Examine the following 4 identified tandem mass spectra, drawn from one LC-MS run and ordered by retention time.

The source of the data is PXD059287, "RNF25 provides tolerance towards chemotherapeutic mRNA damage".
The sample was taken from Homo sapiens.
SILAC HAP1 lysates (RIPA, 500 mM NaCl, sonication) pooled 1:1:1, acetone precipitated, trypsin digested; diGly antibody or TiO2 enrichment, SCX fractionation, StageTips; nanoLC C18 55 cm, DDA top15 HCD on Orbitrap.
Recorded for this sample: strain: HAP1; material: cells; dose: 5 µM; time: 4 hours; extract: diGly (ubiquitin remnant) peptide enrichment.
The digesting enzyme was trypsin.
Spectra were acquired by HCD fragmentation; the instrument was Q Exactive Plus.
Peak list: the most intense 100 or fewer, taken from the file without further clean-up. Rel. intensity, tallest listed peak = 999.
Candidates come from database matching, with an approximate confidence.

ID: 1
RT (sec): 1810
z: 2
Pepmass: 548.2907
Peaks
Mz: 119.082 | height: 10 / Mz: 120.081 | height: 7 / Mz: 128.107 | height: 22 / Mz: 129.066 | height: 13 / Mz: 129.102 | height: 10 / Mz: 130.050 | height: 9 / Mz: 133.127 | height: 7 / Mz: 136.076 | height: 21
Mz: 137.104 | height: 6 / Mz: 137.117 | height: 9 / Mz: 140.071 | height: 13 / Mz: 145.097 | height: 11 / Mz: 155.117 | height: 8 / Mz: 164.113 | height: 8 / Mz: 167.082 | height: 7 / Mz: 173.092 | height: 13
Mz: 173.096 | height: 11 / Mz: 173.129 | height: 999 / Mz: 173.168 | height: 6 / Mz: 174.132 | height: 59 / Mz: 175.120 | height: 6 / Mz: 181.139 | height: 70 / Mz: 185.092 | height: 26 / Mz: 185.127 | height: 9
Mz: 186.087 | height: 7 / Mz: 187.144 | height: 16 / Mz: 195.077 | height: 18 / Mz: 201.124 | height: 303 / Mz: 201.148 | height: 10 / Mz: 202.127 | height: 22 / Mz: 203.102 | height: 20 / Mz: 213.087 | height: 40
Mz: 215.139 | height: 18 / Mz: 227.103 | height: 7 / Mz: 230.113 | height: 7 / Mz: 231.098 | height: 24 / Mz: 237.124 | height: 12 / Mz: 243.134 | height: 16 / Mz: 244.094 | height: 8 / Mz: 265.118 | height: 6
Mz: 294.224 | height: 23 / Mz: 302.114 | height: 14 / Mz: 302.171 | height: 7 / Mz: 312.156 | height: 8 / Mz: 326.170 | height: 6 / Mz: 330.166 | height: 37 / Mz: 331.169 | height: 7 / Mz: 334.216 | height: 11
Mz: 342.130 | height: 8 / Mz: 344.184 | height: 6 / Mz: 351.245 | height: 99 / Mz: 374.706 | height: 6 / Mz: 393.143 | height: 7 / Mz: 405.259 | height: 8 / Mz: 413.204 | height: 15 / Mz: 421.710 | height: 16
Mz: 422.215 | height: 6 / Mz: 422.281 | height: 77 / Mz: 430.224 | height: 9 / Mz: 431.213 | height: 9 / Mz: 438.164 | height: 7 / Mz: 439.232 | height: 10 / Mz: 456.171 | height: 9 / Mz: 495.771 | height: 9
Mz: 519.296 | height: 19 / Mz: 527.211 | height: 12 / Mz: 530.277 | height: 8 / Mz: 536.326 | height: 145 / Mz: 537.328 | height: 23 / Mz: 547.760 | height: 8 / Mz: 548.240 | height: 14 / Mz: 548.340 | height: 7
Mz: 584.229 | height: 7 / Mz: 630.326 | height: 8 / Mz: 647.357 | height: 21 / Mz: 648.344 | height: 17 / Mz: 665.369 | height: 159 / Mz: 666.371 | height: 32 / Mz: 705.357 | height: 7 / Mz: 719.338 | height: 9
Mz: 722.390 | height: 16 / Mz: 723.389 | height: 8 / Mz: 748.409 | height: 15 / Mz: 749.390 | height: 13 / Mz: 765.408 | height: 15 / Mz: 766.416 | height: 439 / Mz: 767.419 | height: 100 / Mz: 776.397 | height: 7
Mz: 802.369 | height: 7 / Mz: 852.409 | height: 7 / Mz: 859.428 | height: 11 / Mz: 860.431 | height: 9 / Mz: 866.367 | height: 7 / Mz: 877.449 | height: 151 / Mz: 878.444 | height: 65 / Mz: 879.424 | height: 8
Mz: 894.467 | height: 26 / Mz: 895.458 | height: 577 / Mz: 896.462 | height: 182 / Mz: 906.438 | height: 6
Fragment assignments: y1+ +R(+6) = 181.139; y2+ +L = 294.224; y3+ +G = 351.245; y4+ +A = 422.281; y5+ +N = 536.326; y6+ +E = 665.369; y7+ +T = 766.416; y8+ +E = 895.458; b2+ +SL = 201.124; b3+ +E = 330.166; b4+ +T = 431.213; y1-NH3+ = 164.113; y3-NH3+ = 334.216; y4-NH3+ = 405.259; y5-NH3+ = 519.296; y6-H2O+ = 647.357; y6-NH3+ = 648.344; y7-H2O+ = 748.409; y7-NH3+ = 749.390; y7-H2O++ = 374.706; y8-H2O+ = 877.449; y8-H2O++ = 439.232; y9-H2O++ = 495.771; b3-H2O+ = 312.156; b4-H2O+ = 413.204; a2+ = 173.129; a3+ = 302.171; int AG = 129.066; int NA = 186.087; int ET-CO = 203.102; int ET-H2O = 213.087; int LE-CO = 215.139; int ET = 231.098; int LE = 243.134; int EN = 244.094; int LET-H2O = 326.170; int LET = 344.184; a2+ isotope = 174.132; b2+ isotope = 202.127; b3+ isotope = 331.169; y5+ isotope = 537.328; y6+ isotope = 666.371; y7+ isotope = 767.419; y8+ isotope = 896.462
Match: SLETENAGLR(+6), 0.99
Modified residues: a heavy SILAC label on R10
Theoretical neutral mass: 1094.5663 Da
Order not shown by the fragments: S1-L2

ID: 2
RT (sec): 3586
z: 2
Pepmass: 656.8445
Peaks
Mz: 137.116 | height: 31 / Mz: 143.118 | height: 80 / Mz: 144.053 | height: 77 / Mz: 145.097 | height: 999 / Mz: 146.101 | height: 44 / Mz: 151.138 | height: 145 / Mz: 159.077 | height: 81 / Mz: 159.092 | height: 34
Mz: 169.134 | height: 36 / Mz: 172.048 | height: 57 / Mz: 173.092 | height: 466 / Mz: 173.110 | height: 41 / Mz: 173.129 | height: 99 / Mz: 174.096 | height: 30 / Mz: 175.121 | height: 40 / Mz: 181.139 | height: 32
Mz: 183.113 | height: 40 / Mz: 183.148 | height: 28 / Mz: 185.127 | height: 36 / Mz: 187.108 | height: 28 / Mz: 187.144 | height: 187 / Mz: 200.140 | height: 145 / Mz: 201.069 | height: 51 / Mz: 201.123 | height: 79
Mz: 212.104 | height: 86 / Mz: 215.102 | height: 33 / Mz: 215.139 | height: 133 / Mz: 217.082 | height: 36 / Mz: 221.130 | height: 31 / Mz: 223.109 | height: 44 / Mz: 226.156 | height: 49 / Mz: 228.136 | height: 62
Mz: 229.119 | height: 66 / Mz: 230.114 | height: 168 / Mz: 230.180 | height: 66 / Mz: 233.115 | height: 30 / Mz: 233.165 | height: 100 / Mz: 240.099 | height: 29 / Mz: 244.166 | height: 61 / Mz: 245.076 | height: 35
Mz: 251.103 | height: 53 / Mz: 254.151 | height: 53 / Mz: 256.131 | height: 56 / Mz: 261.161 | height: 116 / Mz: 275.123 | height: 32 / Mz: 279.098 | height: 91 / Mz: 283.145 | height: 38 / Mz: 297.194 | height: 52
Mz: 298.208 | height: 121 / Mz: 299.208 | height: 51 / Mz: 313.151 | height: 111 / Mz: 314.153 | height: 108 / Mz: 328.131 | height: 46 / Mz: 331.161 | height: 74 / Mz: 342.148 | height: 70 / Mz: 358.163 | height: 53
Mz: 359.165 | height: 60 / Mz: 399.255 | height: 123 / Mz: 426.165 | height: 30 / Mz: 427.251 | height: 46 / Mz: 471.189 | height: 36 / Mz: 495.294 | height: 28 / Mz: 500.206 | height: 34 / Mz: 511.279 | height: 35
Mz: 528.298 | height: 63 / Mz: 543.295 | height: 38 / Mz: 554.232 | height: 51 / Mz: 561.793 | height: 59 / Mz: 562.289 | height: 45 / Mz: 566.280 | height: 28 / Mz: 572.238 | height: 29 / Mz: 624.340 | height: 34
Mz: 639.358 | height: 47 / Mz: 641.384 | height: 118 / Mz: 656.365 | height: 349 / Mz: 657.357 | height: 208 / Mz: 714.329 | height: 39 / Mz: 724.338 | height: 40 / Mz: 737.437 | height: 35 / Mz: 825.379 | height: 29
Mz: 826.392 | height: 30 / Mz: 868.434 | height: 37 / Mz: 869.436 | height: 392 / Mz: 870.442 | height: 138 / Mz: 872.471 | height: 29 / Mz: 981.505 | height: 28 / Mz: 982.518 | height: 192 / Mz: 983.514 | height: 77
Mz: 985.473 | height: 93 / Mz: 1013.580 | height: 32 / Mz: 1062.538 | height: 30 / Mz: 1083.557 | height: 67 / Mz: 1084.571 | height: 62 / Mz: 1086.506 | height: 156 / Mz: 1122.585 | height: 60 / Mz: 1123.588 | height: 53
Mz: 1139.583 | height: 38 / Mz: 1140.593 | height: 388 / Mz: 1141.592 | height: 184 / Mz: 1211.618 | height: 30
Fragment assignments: y1+ +K[+4.0251] = 151.138; y2+ +F = 298.208; y3+ +T = 399.255; y4+ +E = 528.298; y5+ +L = 641.384; y6+ +C[+125.0477] = 869.436; y7+ +I = 982.518; y8+ +T = 1083.557; y9+ +G = 1140.593; y10+ +A = 1211.618; b2+ +TA = 173.092; b3+ +G = 230.114; b4+ +T = 331.161; y4-NH3+ = 511.279; y9-H2O+ = 1122.585; y9-H2O++ = 561.793; b3-H2O+ = 212.104; b4-H2O+ = 313.151; a2+ = 145.097; int GT = 159.077; int TI-CO = 187.144; int TI = 215.139; int IC[+125.0477]-CO = 314.153; int IC[+125.0477] = 342.148; int C[+125.0477]LE = 471.189; int C[+125.0477]LET = 572.238; a2+ isotope = 146.101; b2+ isotope = 174.096; y2+ isotope = 299.208; y6+ isotope = 870.442; y7+ isotope = 983.514; y9-H2O+ isotope = 1123.588; y9+ isotope = 1141.592
Match: TAGTIC[+125.0477]LETFK[+4.0251], 0.90

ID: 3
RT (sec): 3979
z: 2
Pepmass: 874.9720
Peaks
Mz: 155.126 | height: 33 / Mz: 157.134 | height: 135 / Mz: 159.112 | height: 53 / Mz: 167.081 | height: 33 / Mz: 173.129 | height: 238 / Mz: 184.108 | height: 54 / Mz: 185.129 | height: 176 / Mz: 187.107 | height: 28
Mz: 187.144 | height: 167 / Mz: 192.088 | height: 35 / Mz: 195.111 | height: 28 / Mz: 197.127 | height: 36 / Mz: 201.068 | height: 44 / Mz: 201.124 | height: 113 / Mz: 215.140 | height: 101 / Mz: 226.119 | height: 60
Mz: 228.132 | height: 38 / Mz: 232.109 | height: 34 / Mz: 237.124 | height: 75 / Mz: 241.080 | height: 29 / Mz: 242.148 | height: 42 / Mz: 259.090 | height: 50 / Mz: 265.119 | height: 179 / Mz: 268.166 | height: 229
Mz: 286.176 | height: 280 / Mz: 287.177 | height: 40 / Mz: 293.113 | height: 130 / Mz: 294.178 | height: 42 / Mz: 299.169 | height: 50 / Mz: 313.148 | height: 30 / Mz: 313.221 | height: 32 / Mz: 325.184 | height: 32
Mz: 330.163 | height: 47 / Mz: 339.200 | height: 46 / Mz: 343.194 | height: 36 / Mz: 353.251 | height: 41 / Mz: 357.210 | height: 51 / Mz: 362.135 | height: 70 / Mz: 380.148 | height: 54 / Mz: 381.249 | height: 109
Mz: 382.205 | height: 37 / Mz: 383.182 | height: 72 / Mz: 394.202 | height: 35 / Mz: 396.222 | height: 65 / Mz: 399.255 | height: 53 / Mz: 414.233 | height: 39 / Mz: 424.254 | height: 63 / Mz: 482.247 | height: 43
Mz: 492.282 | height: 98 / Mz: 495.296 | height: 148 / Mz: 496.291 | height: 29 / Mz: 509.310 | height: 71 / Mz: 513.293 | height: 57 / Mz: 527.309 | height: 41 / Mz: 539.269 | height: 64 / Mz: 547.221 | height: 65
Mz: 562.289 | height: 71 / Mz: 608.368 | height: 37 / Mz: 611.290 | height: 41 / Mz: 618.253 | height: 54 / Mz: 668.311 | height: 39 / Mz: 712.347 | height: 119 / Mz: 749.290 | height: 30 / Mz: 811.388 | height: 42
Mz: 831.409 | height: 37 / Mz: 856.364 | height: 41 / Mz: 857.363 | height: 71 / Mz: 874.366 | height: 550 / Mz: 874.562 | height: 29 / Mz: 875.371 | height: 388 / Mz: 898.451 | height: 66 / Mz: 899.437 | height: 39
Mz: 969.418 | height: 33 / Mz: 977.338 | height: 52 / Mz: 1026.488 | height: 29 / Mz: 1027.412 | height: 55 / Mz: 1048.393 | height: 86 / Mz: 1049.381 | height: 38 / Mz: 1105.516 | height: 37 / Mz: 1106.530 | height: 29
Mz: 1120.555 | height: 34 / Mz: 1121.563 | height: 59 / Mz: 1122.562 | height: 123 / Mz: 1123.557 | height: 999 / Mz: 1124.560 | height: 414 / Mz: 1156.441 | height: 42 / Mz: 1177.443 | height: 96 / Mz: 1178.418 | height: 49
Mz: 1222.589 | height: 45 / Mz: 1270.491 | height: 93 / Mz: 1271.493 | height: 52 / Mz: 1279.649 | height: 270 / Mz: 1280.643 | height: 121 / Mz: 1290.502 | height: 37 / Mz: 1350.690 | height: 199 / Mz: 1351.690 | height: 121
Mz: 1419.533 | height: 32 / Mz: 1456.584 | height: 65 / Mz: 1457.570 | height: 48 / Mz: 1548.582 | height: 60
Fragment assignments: y1+ +K[+8.0142] = 155.126; y3+ +C[+125.0477]V = 482.247; y4+ +E = 611.290; y5+ +T = 712.347; y7+ +SV = 898.451; y8+ +Q = 1026.488; y9+ +P = 1123.557; y9++ = 562.289; y11+ +GV = 1279.649; y12+ +A = 1350.690; b2+ +AI = 185.129; b3+ +T = 286.176; b4+ +I = 399.255; b6+ +AG = 527.309; b3-H2O+ = 268.166; b4-H2O+ = 381.249; b6-H2O+ = 509.310; b7-H2O+ = 608.368; a2+ = 157.134; int IAG = 242.148; int VPQ = 325.184; int VTE = 330.163; b3+ isotope = 287.177; y9+ isotope = 1124.560; y11+ isotope = 1280.643; y12+ isotope = 1351.690
Match: AITIAGVPQSVTEC[+125.0477]VK[+8.0142], 0.90

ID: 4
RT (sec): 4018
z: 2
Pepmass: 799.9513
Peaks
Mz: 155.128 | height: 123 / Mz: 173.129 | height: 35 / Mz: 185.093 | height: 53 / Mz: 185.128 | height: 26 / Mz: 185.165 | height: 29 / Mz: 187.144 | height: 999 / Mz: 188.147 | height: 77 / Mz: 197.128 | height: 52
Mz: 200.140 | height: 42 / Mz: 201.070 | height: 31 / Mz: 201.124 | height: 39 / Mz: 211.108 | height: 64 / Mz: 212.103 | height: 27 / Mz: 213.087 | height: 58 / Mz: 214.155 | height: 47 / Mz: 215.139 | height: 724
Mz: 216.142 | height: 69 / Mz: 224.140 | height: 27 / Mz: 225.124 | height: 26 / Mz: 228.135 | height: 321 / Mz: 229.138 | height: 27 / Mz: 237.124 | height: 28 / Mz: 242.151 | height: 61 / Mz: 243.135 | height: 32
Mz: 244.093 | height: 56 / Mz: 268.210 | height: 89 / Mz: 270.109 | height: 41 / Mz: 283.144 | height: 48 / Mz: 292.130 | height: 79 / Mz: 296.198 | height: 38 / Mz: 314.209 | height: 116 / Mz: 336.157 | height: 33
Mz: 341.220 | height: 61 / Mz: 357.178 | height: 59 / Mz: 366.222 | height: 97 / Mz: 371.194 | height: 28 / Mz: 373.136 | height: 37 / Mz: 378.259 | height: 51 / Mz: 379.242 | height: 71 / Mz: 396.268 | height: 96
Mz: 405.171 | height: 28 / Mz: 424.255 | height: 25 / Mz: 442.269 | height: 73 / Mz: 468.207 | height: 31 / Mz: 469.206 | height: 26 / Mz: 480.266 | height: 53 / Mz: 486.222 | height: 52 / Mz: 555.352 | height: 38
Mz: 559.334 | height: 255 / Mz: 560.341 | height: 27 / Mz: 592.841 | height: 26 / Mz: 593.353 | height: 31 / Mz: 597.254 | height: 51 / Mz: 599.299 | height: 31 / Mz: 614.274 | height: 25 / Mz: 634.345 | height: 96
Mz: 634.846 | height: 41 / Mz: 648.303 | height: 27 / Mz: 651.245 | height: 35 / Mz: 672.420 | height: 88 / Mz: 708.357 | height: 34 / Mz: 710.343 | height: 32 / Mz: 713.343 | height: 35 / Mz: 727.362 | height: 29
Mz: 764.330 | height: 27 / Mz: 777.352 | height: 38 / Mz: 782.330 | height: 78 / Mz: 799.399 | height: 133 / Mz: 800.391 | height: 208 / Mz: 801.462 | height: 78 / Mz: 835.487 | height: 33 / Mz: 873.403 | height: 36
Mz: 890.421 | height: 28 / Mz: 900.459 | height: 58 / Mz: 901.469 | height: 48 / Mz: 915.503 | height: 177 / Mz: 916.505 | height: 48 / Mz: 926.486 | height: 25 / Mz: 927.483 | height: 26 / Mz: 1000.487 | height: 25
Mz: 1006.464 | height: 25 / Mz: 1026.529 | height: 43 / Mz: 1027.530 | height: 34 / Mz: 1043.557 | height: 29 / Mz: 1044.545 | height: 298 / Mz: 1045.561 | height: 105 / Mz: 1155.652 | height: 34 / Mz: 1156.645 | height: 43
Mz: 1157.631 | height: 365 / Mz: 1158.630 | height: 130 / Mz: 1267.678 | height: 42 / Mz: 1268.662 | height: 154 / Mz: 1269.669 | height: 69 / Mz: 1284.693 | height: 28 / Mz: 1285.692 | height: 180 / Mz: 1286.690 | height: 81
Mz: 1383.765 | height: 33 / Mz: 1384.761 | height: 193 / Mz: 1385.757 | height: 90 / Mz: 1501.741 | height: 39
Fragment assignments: y1+ +K(+8) = 155.128; y2+ +I = 268.210; y3+ +Q = 396.268; y4+ +Y = 559.334; y5+ +I = 672.420; y7+ +NE = 915.503; y8+ +E = 1044.545; y9+ +L = 1157.631; y10+ +Q = 1285.692; y11+ +V = 1384.761; b2+ +TI = 215.139; b3+ +V = 314.209; b4+ +Q = 442.269; b5+ +L = 555.352; b8+ +ENE = 927.483; y3-H2O+ = 378.259; y3-NH3+ = 379.242; y8-H2O+ = 1026.529; y10-H2O+ = 1267.678; y10-NH3+ = 1268.662; y10-H2O++ = 634.345; b2-H2O+ = 197.128; b3-H2O+ = 296.198; b4-H2O+ = 424.255; a2+ = 187.144; int VQ-CO = 200.140; int QL-CO = 214.155; int LE-H2O = 225.124; int VQ = 228.135; int QL = 242.151; int LE = 243.135; int EN = 244.093; int YQ = 292.130; int IVQ = 341.220; int LEN = 357.178; int QLE = 371.194; int ENE = 373.136; int LENE = 486.222; a2+ isotope = 188.147; b2+ isotope = 216.142; int VQ isotope = 229.138; y4+ isotope = 560.341; y10-H2O++ isotope = 634.846; y7+ isotope = 916.505; y8-H2O+ isotope = 1027.530; y9+ isotope = 1158.630; y10-NH3+ isotope = 1269.669; y10+ isotope = 1286.690; y11+ isotope = 1385.757
Match: TIVQLENEIYQIK(+8), 0.99
Modified residues: a heavy SILAC label on K13
Theoretical neutral mass: 1597.8807 Da
Order not shown by the fragments: T1-I2, N7-E8